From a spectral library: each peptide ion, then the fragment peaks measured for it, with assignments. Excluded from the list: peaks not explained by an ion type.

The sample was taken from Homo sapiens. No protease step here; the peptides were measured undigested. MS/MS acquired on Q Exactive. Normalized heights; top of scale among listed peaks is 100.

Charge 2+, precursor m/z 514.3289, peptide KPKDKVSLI
mz[132.102]=3 [y1]
mz[209.129]=1 [b2-NH3]
mz[226.155]=6 [b2]
mz[245.186]=4 [y2]
mz[392.239]=2 [b7²⁺]
mz[439.776]=3 [b8-H2O²⁺]
mz[469.277]=3 [b4]
mz[568.343]=6 [internal PKDKV]
mz[597.374]=1 [b5]
mz[655.379]=3 [internal PKDKVS]
mz[674.411]=4 [y6]
mz[678.430]=5 [b6-H2O]
mz[696.439]=6 [b6]
mz[765.461]=2 [b7-H2O]
mz[783.474]=7 [b7]
mz[802.502]=11 [y7]
mz[868.560]=11 [a8]
mz[878.543]=2 [b8-H2O]
mz[881.548]=3 [y8-H2O]
mz[896.553]=30 [b8]
mz[899.555]=42 [y8]
mz[1027.655]=100 [precursor]
Match confidence: 99%

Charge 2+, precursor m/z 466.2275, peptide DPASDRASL
mz[132.102]=8 [y1]
mz[141.102]=4 [internal PA-CO]
mz[159.077]=1 [internal AS]
mz[169.097]=4 [internal PA]
mz[185.092]=29 [a2]
mz[195.076]=1 [b2-H2O]
mz[201.124]=1 [y2-H2O]
mz[213.087]=19 [b2]
mz[219.134]=3 [y2]
mz[256.129]=1 [a3]
mz[266.113]=5 [b3-H2O]
mz[284.124]=12 [b3]
mz[353.147]=2 [b4-H2O]
mz[357.168]=1 [b7²⁺]
mz[371.154]=2 [b4]
mz[430.206]=1 [internal ASDR]
mz[446.271]=8 [y4]
mz[527.254]=1 [internal PASDR]
mz[561.299]=16 [y5]
mz[630.324]=2 [y6-H2O]
mz[648.331]=86 [y6]
mz[685.330]=8 [a7]
mz[701.358]=7 [y7-H2O]
mz[713.321]=2 [b7]
mz[719.367]=100 [y7]
mz[798.408]=9 [y8-H2O]
mz[799.392]=5 [y8-NH3]
mz[800.360]=4 [b8]
mz[816.421]=46 [y8]
mz[931.445]=2 [precursor]
Match confidence: 99%